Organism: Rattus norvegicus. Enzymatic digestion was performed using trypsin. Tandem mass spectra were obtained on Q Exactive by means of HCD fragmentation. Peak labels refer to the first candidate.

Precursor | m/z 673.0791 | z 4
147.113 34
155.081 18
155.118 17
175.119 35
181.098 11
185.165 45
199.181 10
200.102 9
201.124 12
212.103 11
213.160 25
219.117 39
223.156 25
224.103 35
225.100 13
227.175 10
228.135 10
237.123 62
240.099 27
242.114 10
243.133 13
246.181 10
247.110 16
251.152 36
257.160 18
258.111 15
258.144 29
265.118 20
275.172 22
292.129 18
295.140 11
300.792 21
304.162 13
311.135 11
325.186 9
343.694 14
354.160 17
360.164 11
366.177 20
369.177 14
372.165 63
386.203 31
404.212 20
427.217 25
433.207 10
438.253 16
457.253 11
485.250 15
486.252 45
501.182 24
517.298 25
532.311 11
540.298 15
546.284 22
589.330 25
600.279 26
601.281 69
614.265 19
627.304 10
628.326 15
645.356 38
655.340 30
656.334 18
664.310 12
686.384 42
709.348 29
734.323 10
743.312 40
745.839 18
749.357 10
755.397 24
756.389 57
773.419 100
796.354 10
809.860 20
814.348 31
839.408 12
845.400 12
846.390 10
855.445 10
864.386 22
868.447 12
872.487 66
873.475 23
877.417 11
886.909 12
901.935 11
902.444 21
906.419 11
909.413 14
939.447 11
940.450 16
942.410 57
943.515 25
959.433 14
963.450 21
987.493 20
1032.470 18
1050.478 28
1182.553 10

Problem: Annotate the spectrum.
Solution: y1 +K 147.113; y2 +Q 275.172; y3 +E 404.212; y4 +L 517.298; y5 +Q 645.356; y6 +Q 773.419; y7 +V 872.487; y8 +A 943.515; b4 501.182; b5 +L 614.265; b6 +E 743.312; b6++ 372.165; b7 +A 814.348; b8 +Q 942.410; b11++ +KQE 664.310; b12++ +Y 745.839; b13++ +Q 809.860; b15++ +QA 909.413; y2-H2O 257.160; y2-NH3 258.144; y3-H2O 386.203; y5-NH3 628.326; y6-H2O 755.397; y6-NH3 756.389; y7-NH3 855.445; int. DHL 366.177

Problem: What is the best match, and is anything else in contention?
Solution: [Gln->pyro-Glu]-QHDHLEAQKQEYQQAVQQLEQK (0.99)